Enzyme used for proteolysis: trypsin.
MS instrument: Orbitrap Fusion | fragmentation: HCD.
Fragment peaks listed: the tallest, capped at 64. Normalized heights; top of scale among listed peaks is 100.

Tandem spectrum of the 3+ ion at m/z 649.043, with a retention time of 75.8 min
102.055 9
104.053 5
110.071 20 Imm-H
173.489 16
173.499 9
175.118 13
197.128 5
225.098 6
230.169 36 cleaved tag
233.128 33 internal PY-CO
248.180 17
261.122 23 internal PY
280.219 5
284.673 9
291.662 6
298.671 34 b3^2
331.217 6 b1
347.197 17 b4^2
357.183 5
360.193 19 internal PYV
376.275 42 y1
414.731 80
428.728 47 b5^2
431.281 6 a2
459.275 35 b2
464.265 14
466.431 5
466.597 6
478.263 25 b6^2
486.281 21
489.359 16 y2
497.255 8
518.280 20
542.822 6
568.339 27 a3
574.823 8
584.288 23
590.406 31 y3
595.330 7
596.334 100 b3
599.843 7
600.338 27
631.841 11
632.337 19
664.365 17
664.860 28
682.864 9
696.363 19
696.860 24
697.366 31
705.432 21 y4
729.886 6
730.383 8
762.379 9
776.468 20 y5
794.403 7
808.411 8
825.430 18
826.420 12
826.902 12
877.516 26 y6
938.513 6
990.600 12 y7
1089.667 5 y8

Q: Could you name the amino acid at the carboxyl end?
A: Lysine (K)

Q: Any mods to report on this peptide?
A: Yes, it has a TMT 6/10/11-plex tag on the N-terminus and a TMT 6/10/11-plex tag on K13.

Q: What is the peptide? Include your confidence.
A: [TMT6plex]-TQHPYVLTADTLK[TMT6plex] 99%
Further peaks fit a co-eluting peptide: [TMT6plex]-K[TMT6plex]M[Oxidation]EGDLNEMEIQLSHANR, 4+, precursor 648.09. Ions: y1 (175.118), y4 (497.255), y5 (584.288), y7 (825.430), y8 (938.513)